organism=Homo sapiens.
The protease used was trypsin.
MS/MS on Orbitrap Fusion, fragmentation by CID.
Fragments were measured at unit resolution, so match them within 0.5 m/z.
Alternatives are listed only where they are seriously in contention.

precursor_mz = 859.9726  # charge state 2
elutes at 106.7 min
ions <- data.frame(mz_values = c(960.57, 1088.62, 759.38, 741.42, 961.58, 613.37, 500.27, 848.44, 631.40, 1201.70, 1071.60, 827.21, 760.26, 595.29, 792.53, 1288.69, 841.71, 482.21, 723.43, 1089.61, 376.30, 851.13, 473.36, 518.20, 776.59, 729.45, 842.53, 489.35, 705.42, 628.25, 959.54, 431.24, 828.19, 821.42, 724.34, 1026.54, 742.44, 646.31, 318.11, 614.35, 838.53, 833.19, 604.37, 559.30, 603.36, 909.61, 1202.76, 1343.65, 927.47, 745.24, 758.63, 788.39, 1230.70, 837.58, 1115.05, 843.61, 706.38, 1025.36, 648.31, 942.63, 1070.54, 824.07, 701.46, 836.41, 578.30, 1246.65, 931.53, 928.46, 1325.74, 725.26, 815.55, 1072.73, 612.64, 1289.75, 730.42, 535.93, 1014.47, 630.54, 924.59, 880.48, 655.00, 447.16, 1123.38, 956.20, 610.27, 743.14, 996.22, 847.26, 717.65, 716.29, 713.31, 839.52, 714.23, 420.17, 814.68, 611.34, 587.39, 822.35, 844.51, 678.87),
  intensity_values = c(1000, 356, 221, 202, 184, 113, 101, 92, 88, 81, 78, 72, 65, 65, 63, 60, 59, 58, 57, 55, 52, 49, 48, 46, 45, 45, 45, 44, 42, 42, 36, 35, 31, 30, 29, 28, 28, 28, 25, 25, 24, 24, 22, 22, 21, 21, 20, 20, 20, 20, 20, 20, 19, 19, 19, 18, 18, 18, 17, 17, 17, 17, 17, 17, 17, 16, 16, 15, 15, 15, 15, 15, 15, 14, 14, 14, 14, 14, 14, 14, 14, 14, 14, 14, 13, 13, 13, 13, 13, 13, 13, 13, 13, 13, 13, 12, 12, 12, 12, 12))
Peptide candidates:
1) TTDLSIQPASTDLK(+229.16), 0.99
Modifications: a TMT 6/10/11-plex tag on K14
Calculated monoisotopic mass: 1717.9301 Da
Mass error: +0.3 ppm
Backbone bonds with an ion: 10 of 13
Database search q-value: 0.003
From protein: Protein AHNAK2 (AHNAK2, Q8IVF2)
Position in protein: 1043-1056
Taxon: Homo sapiens
Measured neutral mass: 1717.931 Da
Residues whose order the peaks leave open: T1-D3, P8-A9
Fragment ions: b3 318.11 | y1 376.30 | b4 431.24 | y2 489.35 | b5-18 500.27 | b5 518.20 | a6 603.36 | y3 604.37 | b6-18 613.37 | b6 631.40 | y4 705.42 | y4 isotope 706.38 | b7-18 741.42 | b7 759.38 | b7 isotope 760.26 | y5 792.53 | b8-18 838.53 | prec-18^2 851.13 | b9-18 909.61 | b9 927.47 | b9 isotope 928.46 | y7 960.57 | y7 isotope 961.58 | y8-17 1071.60 | y8-17 isotope 1072.73 | y8 1088.62 | y8 isotope 1089.61 | y9 1201.70 | y9 isotope 1202.76 | y10 1288.69 | y10 isotope 1289.75 | b13 1343.65